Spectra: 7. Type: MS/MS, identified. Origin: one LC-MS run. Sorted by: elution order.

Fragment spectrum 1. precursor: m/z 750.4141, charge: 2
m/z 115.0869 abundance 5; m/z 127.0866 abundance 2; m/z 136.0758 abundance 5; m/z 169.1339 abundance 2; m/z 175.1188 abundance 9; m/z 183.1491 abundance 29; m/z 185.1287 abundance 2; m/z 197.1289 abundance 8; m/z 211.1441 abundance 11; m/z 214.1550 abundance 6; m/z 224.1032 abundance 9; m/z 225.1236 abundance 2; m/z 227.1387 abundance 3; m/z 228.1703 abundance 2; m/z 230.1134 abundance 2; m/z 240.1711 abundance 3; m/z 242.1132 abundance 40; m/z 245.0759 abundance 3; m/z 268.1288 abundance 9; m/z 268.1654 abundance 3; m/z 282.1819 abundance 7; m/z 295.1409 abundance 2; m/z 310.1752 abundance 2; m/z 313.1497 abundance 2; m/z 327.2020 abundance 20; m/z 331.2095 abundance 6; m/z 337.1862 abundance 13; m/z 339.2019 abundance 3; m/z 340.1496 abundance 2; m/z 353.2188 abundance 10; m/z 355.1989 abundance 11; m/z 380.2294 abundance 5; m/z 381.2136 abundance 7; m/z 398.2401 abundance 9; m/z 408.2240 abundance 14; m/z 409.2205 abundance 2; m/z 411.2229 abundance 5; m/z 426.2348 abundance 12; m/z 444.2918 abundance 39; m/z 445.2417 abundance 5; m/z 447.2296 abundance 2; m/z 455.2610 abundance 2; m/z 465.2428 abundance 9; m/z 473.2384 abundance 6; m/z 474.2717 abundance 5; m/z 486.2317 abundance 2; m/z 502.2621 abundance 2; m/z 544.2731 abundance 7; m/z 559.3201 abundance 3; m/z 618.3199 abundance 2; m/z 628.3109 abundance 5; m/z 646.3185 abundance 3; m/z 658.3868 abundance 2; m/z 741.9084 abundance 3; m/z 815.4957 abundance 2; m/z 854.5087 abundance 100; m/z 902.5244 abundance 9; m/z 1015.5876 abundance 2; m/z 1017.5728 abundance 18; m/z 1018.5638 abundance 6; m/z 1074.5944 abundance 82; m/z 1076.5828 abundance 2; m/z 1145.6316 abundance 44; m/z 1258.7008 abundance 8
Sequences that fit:
  SGPLAGYPVVDLGVR [very strong, 99%]
Fragment assignments: immonium Y at 136.0758 | internal PV-CO at 169.1339 | y1 at 175.1188 | internal PL-CO at 183.1491 | internal LA at 185.1287 | internal PV at 197.1289 | internal PL at 211.1441 | b3-H2O at 224.1032 | b3 at 242.1132 | internal GPL at 268.1654 | internal PLA at 282.1819 | a4 at 327.2020 | y3 at 331.2095 | b4-H2O at 337.1862 | internal GPLA at 339.2019 | b4 at 355.1989 | a5 at 398.2401 | b5-H2O at 408.2240 | internal PVVD at 411.2229 | b5 at 426.2348 | y4 at 444.2918 | b6-H2O at 465.2428 | internal PLAGY at 502.2621 | y5 at 559.3201 | a7 at 618.3199 | b7-H2O at 628.3109 | b7 at 646.3185 | y6 at 658.3868 | y8 at 854.5087 | y9 at 1017.5728 | y10 at 1074.5944 | y11 at 1145.6316

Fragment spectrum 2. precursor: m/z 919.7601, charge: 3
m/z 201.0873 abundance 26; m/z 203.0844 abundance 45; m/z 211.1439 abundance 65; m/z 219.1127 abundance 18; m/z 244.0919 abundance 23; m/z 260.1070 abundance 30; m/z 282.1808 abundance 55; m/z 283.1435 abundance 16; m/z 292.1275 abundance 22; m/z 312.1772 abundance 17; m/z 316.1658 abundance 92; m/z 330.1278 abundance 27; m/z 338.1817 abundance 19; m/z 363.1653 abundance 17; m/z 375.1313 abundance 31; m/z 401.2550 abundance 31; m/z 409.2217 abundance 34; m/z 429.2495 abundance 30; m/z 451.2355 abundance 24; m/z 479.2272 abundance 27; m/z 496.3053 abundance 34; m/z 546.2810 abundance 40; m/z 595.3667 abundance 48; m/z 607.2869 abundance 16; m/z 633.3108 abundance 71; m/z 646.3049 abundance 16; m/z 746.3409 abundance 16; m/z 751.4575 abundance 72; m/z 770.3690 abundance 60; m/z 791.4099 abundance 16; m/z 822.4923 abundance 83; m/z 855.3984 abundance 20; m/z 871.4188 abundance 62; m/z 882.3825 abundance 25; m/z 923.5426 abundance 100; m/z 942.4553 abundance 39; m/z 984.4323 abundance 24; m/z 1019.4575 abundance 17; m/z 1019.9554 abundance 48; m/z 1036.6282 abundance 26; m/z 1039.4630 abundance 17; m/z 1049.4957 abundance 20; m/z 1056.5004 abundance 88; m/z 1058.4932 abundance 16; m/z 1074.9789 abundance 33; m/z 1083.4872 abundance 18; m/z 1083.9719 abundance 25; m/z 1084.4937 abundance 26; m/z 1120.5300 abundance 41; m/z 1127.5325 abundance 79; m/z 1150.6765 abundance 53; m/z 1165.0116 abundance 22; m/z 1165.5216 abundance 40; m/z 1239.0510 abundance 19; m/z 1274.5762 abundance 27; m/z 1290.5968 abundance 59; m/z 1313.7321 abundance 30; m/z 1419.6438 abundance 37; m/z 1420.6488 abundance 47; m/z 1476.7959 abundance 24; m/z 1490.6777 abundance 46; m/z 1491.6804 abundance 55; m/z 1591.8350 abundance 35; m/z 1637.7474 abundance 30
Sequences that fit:
  LPAFYQAEEAFAEYANATHSHAYR [very strong, 99%]
Fragment assignments: internal AE at 201.0873 | b2 at 211.1439 | internal AF at 219.1127 | b3 at 282.1808 | internal YQ at 292.1275 | internal PAF at 316.1658 | internal AEE at 330.1278 | y2 at 338.1817 | internal YQA at 363.1653 | a4 at 401.2550 | y3 at 409.2217 | b4 at 429.2495 | internal PAFY at 479.2272 | y4 at 546.2810 | internal PAFYQ at 607.2869 | y5 at 633.3108 | y6 at 770.3690 | b7 at 791.4099 | y7 at 871.4188 | y8 at 942.4553 | y18 2+ at 1019.4575 | y9-NH3 at 1039.4630 | b9 at 1049.4957 | y9 at 1056.5004 | y19-NH3 2+ at 1074.9789 | y19 2+ at 1083.4872 | b10 at 1120.5300 | y10 at 1127.5325 | y20 2+ at 1165.0116 | y20 2+ isotope at 1165.5216 | y11 at 1290.5968 | y12 at 1419.6438 | y12 isotope at 1420.6488 | y13 at 1490.6777 | y13 isotope at 1491.6804 | y14 at 1637.7474

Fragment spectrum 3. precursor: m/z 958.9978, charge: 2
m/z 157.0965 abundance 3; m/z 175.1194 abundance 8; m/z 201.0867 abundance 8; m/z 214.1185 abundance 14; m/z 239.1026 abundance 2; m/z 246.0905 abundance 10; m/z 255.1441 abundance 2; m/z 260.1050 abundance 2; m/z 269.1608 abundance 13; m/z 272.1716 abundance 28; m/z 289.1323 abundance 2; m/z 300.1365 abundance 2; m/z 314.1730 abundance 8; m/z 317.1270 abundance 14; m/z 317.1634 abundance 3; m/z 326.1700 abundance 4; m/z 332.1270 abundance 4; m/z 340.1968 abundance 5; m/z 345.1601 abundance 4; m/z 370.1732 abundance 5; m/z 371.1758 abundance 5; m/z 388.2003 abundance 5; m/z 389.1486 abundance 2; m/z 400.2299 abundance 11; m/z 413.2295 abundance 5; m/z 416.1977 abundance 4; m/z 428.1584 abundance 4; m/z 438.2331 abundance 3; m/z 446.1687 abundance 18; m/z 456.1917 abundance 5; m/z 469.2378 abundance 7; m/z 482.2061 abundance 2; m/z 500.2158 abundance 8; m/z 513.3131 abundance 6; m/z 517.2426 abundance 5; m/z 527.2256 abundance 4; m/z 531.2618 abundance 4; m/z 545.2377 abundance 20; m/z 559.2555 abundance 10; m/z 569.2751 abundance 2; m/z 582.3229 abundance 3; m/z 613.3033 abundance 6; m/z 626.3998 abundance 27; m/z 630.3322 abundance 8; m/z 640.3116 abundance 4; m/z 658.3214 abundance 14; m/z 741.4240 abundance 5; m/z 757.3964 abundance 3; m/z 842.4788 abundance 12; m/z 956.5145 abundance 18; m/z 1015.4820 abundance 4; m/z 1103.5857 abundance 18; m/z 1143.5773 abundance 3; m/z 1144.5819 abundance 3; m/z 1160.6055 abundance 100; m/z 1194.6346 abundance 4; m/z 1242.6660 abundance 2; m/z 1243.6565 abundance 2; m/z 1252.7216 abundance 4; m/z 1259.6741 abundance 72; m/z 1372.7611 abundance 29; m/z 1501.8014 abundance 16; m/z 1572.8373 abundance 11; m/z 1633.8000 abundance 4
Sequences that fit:
  VGGMAEIVGFNTDLLQPR [very strong, 99%]
Fragment assignments: b2 at 157.0965 | y1 at 175.1194 | internal AE at 201.0867 | b3 at 214.1185 | internal GGM at 246.0905 | y2-NH3 at 255.1441 | internal GMA at 260.1050 | y2 at 272.1716 | internal AEI at 314.1730 | internal GGMA at 317.1270 | a4 at 317.1634 | internal MAE at 332.1270 | b4 at 345.1601 | a5 at 388.2003 | internal GMAE at 389.1486 | y3 at 400.2299 | b5 at 416.1977 | y4 at 513.3131 | a6 at 517.2426 | b6-H2O at 527.2256 | b6 at 545.2377 | y5 at 626.3998 | a7 at 630.3322 | b7-H2O at 640.3116 | b7 at 658.3214 | y6 at 741.4240 | b8 at 757.3964 | y7 at 842.4788 | y8 at 956.5145 | y9 at 1103.5857 | y10-NH3 at 1143.5773 | y10-NH3 isotope at 1144.5819 | y10 at 1160.6055 | y11 at 1259.6741 | y12 at 1372.7611 | y13 at 1501.8014 | y14 at 1572.8373

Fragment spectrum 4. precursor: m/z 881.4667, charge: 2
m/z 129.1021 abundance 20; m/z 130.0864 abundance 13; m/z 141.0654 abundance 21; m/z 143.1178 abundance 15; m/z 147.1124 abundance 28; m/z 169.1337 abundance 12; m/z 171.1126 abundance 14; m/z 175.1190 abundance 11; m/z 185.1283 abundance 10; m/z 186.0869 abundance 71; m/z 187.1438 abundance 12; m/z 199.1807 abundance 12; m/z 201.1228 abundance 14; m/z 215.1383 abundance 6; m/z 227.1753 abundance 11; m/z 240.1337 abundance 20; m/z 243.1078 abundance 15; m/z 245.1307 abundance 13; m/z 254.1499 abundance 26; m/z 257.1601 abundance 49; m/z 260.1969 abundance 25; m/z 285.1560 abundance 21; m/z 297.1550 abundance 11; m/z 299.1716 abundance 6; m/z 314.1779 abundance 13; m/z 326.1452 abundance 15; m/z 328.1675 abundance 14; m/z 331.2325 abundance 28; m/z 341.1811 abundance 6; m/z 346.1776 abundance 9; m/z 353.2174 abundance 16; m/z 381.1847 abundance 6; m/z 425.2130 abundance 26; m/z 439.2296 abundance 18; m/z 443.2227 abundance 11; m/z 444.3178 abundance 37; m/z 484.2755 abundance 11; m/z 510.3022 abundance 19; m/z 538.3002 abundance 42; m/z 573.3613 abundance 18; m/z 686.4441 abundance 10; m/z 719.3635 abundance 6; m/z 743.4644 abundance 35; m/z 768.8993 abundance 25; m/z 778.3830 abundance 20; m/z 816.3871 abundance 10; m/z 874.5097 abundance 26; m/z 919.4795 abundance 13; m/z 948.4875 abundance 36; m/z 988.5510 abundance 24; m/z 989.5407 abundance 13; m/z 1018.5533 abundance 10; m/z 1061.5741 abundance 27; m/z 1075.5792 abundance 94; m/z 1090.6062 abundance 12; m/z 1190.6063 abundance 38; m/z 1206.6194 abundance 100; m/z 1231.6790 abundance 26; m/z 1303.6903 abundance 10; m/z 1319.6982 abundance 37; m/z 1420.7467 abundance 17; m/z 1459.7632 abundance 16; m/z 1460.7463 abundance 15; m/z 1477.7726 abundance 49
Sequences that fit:
  GGAVGTLMSNMGLELALK [very strong, 99%]
Fragment assignments: y1-H2O at 129.1021 | y1-NH3 at 130.0864 | internal AV-CO at 143.1178 | y1 at 147.1124 | internal AV at 171.1126 | internal LA at 185.1283 | b3 at 186.0869 | internal TL-CO at 187.1438 | internal TL at 215.1383 | internal LM at 245.1307 | a4 at 257.1601 | y2 at 260.1969 | b4 at 285.1560 | internal TLM-H2O at 328.1675 | y3 at 331.2325 | internal TLM at 346.1776 | b6-H2O at 425.2130 | b6 at 443.2227 | y4 at 444.3178 | y10 2+ at 538.3002 | y5 at 573.3613 | y6 at 686.4441 | y7 at 743.4644 | y8 at 874.5097 | y9 at 988.5510 | y10 at 1075.5792 | y11 at 1206.6194 | y12 at 1319.6982 | y13 at 1420.7467 | y14-H2O at 1459.7632 | y14-NH3 at 1460.7463 | y14 at 1477.7726
Probably co-isolated: EVTSLGLLGIAAFEGQR [z=2] - y1 at 175.1190 | y7 at 778.3830 | y9 at 948.4875 | y10 at 1061.5741 | y12 at 1231.6790

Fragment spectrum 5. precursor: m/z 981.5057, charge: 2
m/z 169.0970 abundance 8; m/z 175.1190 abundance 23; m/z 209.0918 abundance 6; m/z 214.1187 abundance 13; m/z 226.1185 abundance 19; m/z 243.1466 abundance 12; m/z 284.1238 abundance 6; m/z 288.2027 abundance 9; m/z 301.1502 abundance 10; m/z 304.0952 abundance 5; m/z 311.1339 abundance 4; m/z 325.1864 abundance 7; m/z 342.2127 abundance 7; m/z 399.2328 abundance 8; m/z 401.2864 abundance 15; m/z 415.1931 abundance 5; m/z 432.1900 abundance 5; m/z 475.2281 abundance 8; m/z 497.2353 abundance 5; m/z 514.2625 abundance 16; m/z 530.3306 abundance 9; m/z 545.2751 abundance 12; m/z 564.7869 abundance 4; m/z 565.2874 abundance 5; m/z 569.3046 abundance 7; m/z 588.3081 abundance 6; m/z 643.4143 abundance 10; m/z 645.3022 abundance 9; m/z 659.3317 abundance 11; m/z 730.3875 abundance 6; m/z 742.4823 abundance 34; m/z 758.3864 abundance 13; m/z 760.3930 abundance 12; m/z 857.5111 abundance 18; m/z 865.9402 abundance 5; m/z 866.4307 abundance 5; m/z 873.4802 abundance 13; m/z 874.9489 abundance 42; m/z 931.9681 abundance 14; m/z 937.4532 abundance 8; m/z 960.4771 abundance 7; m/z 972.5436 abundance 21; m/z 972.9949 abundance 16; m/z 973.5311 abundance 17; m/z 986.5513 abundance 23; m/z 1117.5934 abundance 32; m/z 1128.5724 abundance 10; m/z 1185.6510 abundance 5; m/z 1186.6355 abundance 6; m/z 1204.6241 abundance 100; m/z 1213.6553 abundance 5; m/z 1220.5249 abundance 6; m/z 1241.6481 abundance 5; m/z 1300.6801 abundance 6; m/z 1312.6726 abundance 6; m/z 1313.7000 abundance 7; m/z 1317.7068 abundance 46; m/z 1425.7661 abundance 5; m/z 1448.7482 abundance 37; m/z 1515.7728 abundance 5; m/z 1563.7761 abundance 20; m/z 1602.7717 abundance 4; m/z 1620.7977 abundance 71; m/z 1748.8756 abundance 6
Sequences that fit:
  VNKGDMLSMEDVLEILR [very strong, 99%]
Fragment assignments: y1 at 175.1190 | b2 at 214.1187 | internal NK at 243.1466 | y2 at 288.2027 | internal KGD at 301.1502 | internal GDM at 304.0952 | b3-NH3 at 325.1864 | b3 at 342.2127 | b4 at 399.2328 | y3 at 401.2864 | internal NKGD at 415.1931 | internal KGDM at 432.1900 | b5-NH3 at 497.2353 | b5 at 514.2625 | y4 at 530.3306 | y5 at 643.4143 | b6 at 645.3022 | a7 at 730.3875 | y6 at 742.4823 | b7 at 758.3864 | y7 at 857.5111 | y15-H2O 2+ at 865.9402 | y15-NH3 2+ at 866.4307 | y15 2+ at 874.9489 | y16 2+ at 931.9681 | prec-NH3 2+ at 972.9949 | y8 at 986.5513 | y9 at 1117.5934 | y10 at 1204.6241 | b11 at 1220.5249 | y11-NH3 at 1300.6801 | y11 at 1317.7068 | y12 at 1448.7482 | y13 at 1563.7761 | y14 at 1620.7977

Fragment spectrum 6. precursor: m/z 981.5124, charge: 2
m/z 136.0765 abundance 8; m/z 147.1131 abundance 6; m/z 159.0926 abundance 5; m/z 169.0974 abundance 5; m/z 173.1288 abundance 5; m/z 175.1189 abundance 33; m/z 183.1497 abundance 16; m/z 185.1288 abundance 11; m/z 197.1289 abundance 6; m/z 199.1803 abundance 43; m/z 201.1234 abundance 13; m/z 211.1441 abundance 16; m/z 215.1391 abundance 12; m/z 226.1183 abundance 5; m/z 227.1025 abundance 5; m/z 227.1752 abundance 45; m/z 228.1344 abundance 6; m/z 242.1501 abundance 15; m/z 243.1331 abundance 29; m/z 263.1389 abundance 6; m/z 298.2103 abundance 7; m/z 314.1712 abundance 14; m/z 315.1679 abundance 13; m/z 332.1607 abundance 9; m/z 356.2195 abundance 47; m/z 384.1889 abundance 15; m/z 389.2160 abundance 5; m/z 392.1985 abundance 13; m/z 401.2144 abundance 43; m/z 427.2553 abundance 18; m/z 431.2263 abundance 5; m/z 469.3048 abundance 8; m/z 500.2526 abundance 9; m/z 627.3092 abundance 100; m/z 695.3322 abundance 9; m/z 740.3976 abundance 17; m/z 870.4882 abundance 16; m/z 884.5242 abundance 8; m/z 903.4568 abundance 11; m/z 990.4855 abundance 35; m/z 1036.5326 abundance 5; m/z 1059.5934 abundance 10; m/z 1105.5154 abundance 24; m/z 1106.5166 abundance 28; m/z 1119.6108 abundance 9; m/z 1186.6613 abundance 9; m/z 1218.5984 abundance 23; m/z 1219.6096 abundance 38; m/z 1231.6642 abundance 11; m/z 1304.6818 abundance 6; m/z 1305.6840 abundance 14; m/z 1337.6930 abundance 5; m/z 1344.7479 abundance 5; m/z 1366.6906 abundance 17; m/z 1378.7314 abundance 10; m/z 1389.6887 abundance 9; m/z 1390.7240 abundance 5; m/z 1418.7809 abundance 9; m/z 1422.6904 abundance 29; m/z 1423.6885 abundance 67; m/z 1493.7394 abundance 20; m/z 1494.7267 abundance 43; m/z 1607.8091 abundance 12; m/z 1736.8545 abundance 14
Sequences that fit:
  IIELAGFLDSYIPEPER [very strong, 99%]
Fragment assignments: immonium Y at 136.0765 | y1 at 175.1189 | internal IP-CO at 183.1497 | internal LA at 185.1288 | a2 at 199.1803 | internal IP at 211.1441 | internal IE-CO at 215.1391 | internal PE at 227.1025 | b2 at 227.1752 | internal LAG at 242.1501 | internal IE at 243.1331 | internal ELA at 314.1712 | b3 at 356.2195 | y3-NH3 at 384.1889 | internal LAGF at 389.2160 | y3 at 401.2144 | internal IELA at 427.2553 | b4 at 469.3048 | y5 at 627.3092 | y6 at 740.3976 | y7 at 903.4568 | y8 at 990.4855 | y9 at 1105.5154 | y9 isotope at 1106.5166 | y10 at 1218.5984 | y12 at 1422.6904 | y13 at 1493.7394

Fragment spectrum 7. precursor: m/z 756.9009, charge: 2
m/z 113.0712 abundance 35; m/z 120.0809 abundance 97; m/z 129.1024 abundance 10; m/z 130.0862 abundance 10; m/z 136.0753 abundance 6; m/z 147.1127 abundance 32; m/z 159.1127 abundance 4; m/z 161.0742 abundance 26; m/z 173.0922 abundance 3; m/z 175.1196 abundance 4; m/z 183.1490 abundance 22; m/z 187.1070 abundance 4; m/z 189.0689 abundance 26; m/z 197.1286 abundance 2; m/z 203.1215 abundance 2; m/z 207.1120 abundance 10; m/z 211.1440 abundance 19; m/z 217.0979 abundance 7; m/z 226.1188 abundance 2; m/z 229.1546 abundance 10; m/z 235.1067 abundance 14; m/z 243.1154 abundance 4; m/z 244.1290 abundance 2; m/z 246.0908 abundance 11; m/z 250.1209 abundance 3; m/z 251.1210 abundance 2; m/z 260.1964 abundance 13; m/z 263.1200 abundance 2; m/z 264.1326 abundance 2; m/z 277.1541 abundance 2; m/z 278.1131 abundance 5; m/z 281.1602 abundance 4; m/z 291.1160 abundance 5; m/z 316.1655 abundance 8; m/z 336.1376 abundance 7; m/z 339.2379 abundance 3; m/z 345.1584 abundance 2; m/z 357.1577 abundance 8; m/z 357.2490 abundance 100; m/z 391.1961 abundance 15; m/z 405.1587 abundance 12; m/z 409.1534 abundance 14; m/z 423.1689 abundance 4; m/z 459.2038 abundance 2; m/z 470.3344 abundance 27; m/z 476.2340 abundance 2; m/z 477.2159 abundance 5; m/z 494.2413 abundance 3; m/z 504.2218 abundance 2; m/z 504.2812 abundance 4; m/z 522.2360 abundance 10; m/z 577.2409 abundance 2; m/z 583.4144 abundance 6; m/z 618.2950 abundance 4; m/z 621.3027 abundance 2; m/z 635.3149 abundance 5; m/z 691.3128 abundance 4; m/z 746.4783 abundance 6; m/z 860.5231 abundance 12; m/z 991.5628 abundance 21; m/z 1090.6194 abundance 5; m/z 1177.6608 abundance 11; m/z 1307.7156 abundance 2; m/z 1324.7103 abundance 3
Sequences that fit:
  GMFSVMNYLLPLK [very strong, 99%]
Fragment assignments: immonium F at 120.0809 | y1-H2O at 129.1024 | y1-NH3 at 130.0862 | immonium Y at 136.0753 | y1 at 147.1127 | internal SV-CO at 159.1127 | a2 at 161.0742 | internal LP-CO at 183.1490 | internal SV at 187.1070 | b2 at 189.0689 | internal FS-CO at 207.1120 | internal LP at 211.1440 | internal FS-H2O at 217.0979 | internal FS at 235.1067 | internal MN at 246.0908 | y2 at 260.1964 | internal YL at 277.1541 | internal NY at 278.1131 | b3 at 336.1376 | y3-H2O at 339.2379 | internal VMN at 345.1584 | y3 at 357.2490 | internal NYL at 391.1961 | b4-H2O at 405.1587 | internal MNY at 409.1534 | b4 at 423.1689 | y4 at 470.3344 | a5 at 494.2413 | b5-H2O at 504.2218 | internal NYLL at 504.2812 | b5 at 522.2360 | y5 at 583.4144 | y6 at 746.4783 | y7 at 860.5231 | y8 at 991.5628 | y9 at 1090.6194 | y10 at 1177.6608 | y11-NH3 at 1307.7156

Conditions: Sample species: Salmonella enterica subsp. enterica serovar Cerro. Recorded for this sample: strain: Cerro 87; material: cell lysate pull-down; medium: LB; treatment: PT-modified DNA probe B12 pull-down. Proteolytic enzyme: trypsin. Measured on Q Exactive.